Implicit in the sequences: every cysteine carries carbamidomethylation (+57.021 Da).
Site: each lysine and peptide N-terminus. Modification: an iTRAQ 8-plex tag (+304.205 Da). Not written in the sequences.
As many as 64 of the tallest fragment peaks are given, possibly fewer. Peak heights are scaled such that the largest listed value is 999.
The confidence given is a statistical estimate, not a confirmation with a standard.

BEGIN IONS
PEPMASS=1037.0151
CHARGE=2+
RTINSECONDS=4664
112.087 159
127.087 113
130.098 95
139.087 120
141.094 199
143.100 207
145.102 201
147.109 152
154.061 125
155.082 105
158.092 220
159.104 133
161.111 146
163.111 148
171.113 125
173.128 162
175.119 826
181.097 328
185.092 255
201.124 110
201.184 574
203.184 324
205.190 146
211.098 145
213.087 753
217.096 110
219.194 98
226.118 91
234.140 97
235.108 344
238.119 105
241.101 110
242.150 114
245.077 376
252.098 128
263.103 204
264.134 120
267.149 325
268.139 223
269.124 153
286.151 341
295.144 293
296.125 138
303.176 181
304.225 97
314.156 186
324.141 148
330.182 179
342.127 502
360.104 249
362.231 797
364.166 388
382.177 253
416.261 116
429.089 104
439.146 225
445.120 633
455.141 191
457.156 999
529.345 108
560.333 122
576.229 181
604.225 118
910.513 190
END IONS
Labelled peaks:
175.119 y1+ +R
303.176 y2+ +Q
416.261 y3+ +I
529.345 y4+ +L
910.513 y7+ +FFS
362.231 b1+ +G
560.333 b3+ +PT
158.092 y1-NH3+
286.151 y2-NH3+
112.087 immonium R-NH3
Shortlist:
1. GPTM[+15.9949]PDEDFFSLIQR - 99%
Modified residues: oxidation on M4; Error: -1.7 ppm; Bond coverage: 7 of 14; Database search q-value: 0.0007; Source protein: G-protein-signaling modulator 1 (Gpsm1, Q9R080); Protein positions: 623-637; Order taken from the database: P2-T3, M4-D8, F9-S11

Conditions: Material from Rattus rattus was analysed. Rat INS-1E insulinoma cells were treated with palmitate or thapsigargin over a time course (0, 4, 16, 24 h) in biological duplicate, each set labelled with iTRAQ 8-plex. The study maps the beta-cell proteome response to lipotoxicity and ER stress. Sample conditions: material: INS-1E insulinoma cells; strain: INS-1E. Protein cleavage by trypsin. Recorded with HCD fragmentation (instrument: LTQ Orbitrap Velos).